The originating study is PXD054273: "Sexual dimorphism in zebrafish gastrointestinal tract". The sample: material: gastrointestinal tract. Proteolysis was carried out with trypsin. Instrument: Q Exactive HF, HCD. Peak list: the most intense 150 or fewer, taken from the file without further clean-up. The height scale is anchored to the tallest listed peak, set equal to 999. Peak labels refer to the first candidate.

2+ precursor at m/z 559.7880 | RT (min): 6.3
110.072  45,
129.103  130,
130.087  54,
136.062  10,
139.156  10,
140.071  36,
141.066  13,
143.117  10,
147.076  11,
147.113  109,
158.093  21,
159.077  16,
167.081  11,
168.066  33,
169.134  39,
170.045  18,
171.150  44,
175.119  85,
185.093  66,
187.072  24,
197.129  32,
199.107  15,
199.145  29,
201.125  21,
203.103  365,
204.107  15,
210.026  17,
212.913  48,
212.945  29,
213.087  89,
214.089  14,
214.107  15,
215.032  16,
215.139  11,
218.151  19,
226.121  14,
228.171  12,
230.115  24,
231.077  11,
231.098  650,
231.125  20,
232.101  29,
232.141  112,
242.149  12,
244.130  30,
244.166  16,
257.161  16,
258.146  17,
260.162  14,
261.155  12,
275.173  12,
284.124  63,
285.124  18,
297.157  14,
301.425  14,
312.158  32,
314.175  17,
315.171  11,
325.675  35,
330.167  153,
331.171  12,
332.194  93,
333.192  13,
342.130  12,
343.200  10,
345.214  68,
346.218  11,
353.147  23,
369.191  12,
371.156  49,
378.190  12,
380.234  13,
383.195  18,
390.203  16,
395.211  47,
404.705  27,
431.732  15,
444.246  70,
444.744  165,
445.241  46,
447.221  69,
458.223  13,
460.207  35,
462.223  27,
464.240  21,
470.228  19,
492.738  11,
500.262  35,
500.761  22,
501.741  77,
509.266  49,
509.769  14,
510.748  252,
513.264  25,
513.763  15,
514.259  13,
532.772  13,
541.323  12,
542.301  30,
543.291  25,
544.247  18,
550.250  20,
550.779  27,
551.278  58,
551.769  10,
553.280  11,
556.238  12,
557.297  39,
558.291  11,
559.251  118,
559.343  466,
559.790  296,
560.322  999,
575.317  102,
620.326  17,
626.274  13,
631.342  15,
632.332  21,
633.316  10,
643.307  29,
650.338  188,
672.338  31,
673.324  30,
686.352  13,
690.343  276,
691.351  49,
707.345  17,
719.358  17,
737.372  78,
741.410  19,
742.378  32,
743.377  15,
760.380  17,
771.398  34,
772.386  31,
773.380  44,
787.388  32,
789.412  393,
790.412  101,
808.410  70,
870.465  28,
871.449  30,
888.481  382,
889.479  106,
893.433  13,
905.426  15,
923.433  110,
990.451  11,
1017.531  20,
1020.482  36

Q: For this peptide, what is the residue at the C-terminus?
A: Lysine (K).

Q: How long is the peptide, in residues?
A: 10 amino acid residues.

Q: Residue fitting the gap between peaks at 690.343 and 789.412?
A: With a residue mass of 99.068, valine (V) matches the gap of 99.069.

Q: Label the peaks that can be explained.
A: 147.113 y1 +K | 275.173 y2 +Q | 332.194 y3 +G | 447.221 y4 +D | 575.317 y5 +K | 690.343 y6 +D | 789.412 y7 +V | 395.211 y7^2+ | 888.481 y8 +V | 444.744 y8^2+ | 1017.531 y9 +E | 509.266 y9^2+ | 231.098 b2 +TE | 330.167 b3 +V | 787.388 b7 | 129.103 y1-H2O | 130.087 y1-NH3 | 257.161 y2-H2O | 258.146 y2-NH3 | 315.171 y3-NH3 | 672.338 y6-H2O | 771.398 y7-H2O | 772.386 y7-NH3 | 870.465 y8-H2O | 871.449 y8-NH3 | 500.262 y9-H2O^2+ | 213.087 b2-H2O | 312.158 b3-H2O | 203.103 a2 | 550.779 p-H2O^2+ | 551.278 p-NH3^2+ | 559.790 p^2+ | 171.150 VV-CO internal | 199.145 VV internal | 244.130 DK internal | 314.175 VVD internal | 343.200 VDK internal | 458.223 VDKD internal | 204.107 a2 iso1 | 214.089 b2-H2O iso1 | 232.101 b2 iso1 | 331.171 b3 iso1 | 445.241 y8^2+ iso1 | 500.761 y9-H2O^2+ iso1 | 509.769 y9^2+ iso1 | 691.351 y6 iso1 | 790.412 y7 iso1 | 889.479 y8 iso1

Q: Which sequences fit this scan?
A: TEVVDKDGQK
Confidence: firm, 99%
Lower-ranked matches: none